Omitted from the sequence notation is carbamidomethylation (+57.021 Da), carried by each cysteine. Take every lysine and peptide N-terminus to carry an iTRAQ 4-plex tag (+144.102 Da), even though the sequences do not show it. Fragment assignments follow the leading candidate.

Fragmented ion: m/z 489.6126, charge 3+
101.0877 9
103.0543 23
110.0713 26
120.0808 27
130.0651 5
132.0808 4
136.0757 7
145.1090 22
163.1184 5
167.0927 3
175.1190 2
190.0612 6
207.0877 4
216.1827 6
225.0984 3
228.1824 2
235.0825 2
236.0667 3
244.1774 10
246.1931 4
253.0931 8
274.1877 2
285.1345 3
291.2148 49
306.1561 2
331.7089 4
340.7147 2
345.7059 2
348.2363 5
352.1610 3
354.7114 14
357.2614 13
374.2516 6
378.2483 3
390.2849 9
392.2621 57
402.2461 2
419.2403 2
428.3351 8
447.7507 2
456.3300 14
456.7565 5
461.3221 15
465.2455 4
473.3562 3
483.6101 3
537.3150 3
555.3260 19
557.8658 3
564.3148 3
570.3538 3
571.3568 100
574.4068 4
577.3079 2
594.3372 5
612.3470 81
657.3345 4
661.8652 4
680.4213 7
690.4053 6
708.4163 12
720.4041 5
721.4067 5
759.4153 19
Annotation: {"y1": 291.2148, "y2": 392.2621, "y3": 555.3260, "y4": 612.3470, "y5": 759.4153, "b1": 244.1774, "b2": 357.2614, "b3": 456.3300, "b4": 571.3568, "b5": 708.4163, "b5^2": 354.7114, "b7^2": 456.7565, "y1-NH3": 274.1877, "y2-H2O": 374.2516, "y3-H2O": 537.3150, "y4-H2O": 594.3372, "b5-H2O": 690.4053, "b5-H2O^2": 345.7059, "b6-H2O^2": 419.2403, "b7-H2O^2": 447.7507, "a1": 216.1827, "a3": 428.3351, "a5": 680.4213, "precursor-H2O^3": 483.6101, "internal-DH-CO": 225.0984, "internal-DH": 253.0931, "internal-HF": 285.1345, "internal-VDH": 352.1610, "internal-LVDH": 465.2455, "imm. H": 110.0713, "imm. F": 120.0808, "imm. Y": 136.0757, "cleaved tag": 145.1090}
Interpretation: VLVDHFGYTK (99%)
Monoisotopic mass: 1465.8173 Da | Share of listed intensity explained: 79% | Bonds covered: 9 of 9 | Source protein: Apolipoprotein B-100 (APOB, P04114) | Taxon: Homo sapiens

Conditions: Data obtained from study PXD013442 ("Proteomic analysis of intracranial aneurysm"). The material is from Homo sapiens. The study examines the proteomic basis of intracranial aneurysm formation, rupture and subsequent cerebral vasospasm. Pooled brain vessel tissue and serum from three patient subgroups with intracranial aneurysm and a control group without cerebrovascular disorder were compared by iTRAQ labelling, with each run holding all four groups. Cleaved with trypsin. Fragment spectra were generated by HCD and measured on LTQ Orbitrap.